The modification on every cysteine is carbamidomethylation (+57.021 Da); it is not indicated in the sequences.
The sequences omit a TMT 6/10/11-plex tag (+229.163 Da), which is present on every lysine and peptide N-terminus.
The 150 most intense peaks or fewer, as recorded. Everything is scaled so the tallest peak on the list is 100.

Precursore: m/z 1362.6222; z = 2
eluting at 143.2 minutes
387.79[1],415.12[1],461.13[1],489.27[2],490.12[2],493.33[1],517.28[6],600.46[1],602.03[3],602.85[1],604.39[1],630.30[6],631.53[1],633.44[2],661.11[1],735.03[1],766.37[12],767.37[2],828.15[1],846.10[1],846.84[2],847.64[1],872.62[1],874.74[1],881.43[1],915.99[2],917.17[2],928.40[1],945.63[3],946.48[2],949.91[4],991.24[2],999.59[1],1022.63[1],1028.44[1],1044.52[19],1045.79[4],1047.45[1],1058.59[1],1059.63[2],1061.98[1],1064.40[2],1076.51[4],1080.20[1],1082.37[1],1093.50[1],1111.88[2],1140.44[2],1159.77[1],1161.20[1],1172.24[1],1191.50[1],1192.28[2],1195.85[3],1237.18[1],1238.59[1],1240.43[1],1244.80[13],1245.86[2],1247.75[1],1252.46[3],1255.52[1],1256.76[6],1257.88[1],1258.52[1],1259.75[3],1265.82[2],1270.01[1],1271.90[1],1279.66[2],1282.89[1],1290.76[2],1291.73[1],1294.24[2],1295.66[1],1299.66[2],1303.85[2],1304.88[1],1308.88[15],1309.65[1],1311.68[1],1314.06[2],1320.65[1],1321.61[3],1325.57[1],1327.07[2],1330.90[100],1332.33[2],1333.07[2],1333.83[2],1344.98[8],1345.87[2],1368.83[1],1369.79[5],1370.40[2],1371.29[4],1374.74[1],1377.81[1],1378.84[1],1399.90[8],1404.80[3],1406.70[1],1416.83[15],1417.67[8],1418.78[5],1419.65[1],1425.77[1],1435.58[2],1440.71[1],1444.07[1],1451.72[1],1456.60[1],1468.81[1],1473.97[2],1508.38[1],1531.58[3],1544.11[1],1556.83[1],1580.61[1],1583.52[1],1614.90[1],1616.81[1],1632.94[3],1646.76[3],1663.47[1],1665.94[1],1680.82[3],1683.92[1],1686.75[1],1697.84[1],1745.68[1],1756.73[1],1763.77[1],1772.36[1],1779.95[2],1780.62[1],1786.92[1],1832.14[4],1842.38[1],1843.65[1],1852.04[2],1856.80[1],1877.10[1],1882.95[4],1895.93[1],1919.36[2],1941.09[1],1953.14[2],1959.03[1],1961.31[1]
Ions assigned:
517.28 b3
630.30 b4
766.37 y6
767.37 y6 iso1
945.63 b7
946.48 b7 iso1
1044.52 y8
1064.40 a8
1256.76 y10
1257.88 y10 iso1
1290.76 b10-18
1291.73 b10-18 iso1
1308.88 b10
1416.83 y11
1417.67 y11 iso1
1531.58 y12
1680.82 b13
Peptide: GTEIPFAM(+15.99)TDCPDYDTLEFTR
Certainty: 0.99
PTMs: oxidation on M8 | Molecular formula: C116[13C]4H179N26[15N]O41S2 | Explained intensity: 25% | Bonds covered: 8 of 20 | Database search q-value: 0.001 | Source protein: DNA helicase (PAPYR_5678, A0ABQ8ULA4) | Protein positions: 1271-1291 | Organism: Paratrimastix pyriformis | Observed mass: 2723.230 Da

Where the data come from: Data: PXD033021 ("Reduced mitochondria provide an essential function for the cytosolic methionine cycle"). Origin (species): Paratrimastix pyriformis. Recorded for this sample: material: cells; tmt channels: differential centrifugation subcellular fractions (LOPIT). Protease used: trypsin. Fragment spectra were generated by CID and measured on Orbitrap Fusion. Fragments were measured at unit resolution, so match them within 0.5 m/z.